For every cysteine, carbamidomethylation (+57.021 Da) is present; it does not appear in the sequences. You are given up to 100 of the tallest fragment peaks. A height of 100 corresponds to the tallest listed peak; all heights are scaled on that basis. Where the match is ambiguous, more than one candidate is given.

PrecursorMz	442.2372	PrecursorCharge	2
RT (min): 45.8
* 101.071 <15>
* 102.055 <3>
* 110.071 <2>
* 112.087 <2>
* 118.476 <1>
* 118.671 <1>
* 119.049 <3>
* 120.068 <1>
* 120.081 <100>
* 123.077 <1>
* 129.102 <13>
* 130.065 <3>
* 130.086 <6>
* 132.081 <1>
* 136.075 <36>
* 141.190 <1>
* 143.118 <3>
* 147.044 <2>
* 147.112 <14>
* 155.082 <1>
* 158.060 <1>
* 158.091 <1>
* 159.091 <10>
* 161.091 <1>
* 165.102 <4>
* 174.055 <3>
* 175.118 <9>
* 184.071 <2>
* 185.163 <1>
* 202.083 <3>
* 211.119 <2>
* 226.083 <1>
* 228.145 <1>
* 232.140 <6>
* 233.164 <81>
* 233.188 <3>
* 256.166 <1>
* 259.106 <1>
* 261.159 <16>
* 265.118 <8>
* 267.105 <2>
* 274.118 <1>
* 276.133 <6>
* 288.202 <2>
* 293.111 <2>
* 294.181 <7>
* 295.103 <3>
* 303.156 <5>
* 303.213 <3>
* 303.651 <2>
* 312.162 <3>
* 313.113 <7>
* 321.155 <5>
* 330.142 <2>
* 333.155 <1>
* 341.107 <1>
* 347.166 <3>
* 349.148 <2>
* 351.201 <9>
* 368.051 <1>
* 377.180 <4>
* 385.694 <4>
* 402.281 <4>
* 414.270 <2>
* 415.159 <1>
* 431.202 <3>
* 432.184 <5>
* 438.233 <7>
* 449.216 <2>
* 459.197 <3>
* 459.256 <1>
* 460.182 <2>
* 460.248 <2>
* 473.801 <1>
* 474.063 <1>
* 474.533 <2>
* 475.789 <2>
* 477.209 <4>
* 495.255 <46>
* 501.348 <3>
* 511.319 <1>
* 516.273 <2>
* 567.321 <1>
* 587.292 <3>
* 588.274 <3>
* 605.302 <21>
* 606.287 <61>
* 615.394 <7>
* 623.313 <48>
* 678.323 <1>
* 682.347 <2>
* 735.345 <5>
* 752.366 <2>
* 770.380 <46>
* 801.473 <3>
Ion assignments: 147.112 -> y1, 294.181 -> y2, 351.201 -> y3, 438.233 -> y4, 495.255 -> y5, 623.313 -> y6, 312.162 -> y6++, 770.380 -> y7, 385.694 -> y7++, 261.159 -> b2, 129.102 -> y1-H2O, 130.086 -> y1-NH3, 605.302 -> y6-H2O, 606.287 -> y6-NH3, 303.156 -> y6-H2O++, 752.366 -> y7-H2O, 377.180 -> y7-NH3++, 233.164 -> a2, 184.071 -> internal GSG-H2O, 202.083 -> internal GSG, 276.133 -> internal FQ, 330.142 -> internal QGSG, 333.155 -> internal FQG, 349.148 -> internal GSGF, 101.071 -> immonium Q, 120.081 -> immonium F
Sequence: LFQGSGFK
P(correct): 99%
Chemical formula: C42H62N10O11
Calculated monoisotopic mass: 882.4600 Da
Mass error: -0.1 ppm
Cleavages seen: 7 of 7
Observed mass: 882.460 Da

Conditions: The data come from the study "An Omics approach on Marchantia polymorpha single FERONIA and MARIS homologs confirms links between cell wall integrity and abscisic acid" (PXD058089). The biological material was derived from Marchantia polymorpha. Recorded for this sample: run type: fraction series; material: thallus with rhizoids; pooled conditions: Tak-1, Tak-2, Mpfer-1, Mpmri-1; extract: strong cation exchange fractionation; fraction: SCX fraction 8. The protease here was trypsin. Instrument: Q Exactive Plus, HCD.